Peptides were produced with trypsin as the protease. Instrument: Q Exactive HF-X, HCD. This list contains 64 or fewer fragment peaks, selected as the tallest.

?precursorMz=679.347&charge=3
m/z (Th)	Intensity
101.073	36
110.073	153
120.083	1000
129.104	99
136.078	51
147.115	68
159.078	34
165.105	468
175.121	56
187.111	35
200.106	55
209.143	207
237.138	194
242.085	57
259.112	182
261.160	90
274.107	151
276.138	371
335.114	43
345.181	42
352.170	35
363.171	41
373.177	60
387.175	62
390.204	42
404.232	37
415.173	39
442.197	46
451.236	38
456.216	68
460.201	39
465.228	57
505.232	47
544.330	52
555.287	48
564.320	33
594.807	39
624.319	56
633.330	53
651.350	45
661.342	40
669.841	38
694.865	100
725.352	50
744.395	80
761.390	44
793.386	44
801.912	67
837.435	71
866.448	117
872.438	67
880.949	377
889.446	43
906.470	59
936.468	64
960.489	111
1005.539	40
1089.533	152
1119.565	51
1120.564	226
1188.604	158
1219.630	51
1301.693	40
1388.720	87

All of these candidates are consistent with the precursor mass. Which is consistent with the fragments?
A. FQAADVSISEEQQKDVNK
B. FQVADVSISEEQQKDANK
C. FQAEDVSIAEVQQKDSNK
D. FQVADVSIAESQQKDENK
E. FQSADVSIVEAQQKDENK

It is E, FQSADVSIVEAQQKDENK. Matching the b and y ions to the spectrum gives 4 for A, 6 for B, 4 for C, 9 for D and 21 for E.

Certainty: almost certain
Identified fragments:
147.12 → y_1
261.16 → y_2
390.20 → y_3
505.23 → y_4
633.33 → y_5
761.39 → y_6
889.45 → y_7
960.49 → y_8
1089.53 → y_9
1188.60 → y_10
594.81 → y_10^2
1301.69 → y_11
651.35 → y_11^2
1388.72 → y_12
694.87 → y_12^2
744.40 → y_13^2
801.91 → y_14^2
837.44 → y_15^2
880.95 → y_16^2
276.14 → b_2
363.17 → b_3
129.10 → y_1-18
373.18 → y_3-17
872.44 → y_16-17^2
936.47 → y_17-17^2
259.11 → b_2-17
159.08 → internal-SA
187.11 → internal-VS
200.11 → internal-AQ
274.11 → internal-SAD
101.07 → imm(Q)
120.08 → imm(F)
Apparently also in the isolation window: HVDVLIC[+57.0215]DTAGR (2+), giving y_1 175.12, b_2 237.14, y_4 404.23, b_4 451.24, b_5 564.32, y_10 1119.57